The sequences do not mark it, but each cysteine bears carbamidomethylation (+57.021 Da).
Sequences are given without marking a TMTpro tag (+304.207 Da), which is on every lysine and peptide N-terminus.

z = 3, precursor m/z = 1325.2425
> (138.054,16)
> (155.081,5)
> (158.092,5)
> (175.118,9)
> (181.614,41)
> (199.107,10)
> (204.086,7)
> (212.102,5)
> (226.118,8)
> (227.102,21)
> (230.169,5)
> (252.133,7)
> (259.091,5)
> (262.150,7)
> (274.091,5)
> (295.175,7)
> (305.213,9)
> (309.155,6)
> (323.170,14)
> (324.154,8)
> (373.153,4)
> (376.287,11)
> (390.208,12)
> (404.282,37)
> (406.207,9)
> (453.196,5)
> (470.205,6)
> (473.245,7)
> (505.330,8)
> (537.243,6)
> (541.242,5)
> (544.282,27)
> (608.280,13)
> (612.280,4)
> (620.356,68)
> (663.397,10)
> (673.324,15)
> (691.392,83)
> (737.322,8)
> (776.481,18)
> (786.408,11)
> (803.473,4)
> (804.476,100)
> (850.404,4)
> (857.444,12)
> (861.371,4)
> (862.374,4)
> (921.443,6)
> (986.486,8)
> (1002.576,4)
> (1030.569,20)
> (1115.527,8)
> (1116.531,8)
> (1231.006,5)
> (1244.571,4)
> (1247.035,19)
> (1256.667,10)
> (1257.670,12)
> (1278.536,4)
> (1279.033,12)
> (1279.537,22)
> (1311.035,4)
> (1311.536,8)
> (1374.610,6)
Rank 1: VTDALPEPEPPGAM(+15.99)AAS(+79.97)EDEEEEEEALEAM(+15.99)QSR (0.90)
Chemical formula: C154[13C]7H255N38[15N]2O70PS2 | Error: +2.0 ppm | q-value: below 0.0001 | Neutral mass: 3972.706 Da
Assigned peaks: 155.081 is internal PG; 158.092 is y(1)-17; 175.118 is y(1); 199.107 is internal PE-28; 226.118 is internal PGA; 227.102 is internal PE; 252.133 is internal PPG; 259.091 is internal EE; 262.150 is y(2); 305.213 is tag ion; 323.170 is internal PPGA; 324.154 is internal PEP; 373.153 is internal PGAM(+15.99); 376.287 is a(1); 390.208 is y(3); 404.282 is b(1); 453.196 is internal PEPE; 470.205 is internal PPGAM(+15.99); 473.245 is y(4)-64; 505.330 is b(2); 537.243 is y(4); 541.242 is internal PPGAM(+15.99)A; 544.282 is y(5)-64; 608.280 is y(5); 620.356 is b(3); 663.397 is a(4); 673.324 is y(6)-64; 691.392 is b(4); 737.322 is y(6); 776.481 is a(5); 786.408 is y(7)-64; 804.476 is b(5); 850.404 is y(7); 857.444 is y(8)-64; 921.443 is y(8); 986.486 is y(9)-64; 1002.576 is a(7); 1030.569 is b(7); 1115.527 is y(10)-64; 1116.531 is y(10)-64 M+1; 1244.571 is y(11)-64; 1256.667 is b(9); 1257.670 is b(9) M+1

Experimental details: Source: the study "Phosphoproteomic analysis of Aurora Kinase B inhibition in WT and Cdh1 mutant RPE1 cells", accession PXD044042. This sample is of Homo sapiens origin. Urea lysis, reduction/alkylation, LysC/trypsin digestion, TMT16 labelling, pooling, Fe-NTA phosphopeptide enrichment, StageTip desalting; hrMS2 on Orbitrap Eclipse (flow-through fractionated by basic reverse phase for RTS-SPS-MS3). The sample: strain: RPE1; material: cells; tmt mix: wild type and Cdh1 mutant, barasertib and untreated. Peptides were generated by digestion with trypsin. The mass spectrometer used was Orbitrap Eclipse, with HCD as the fragmentation method.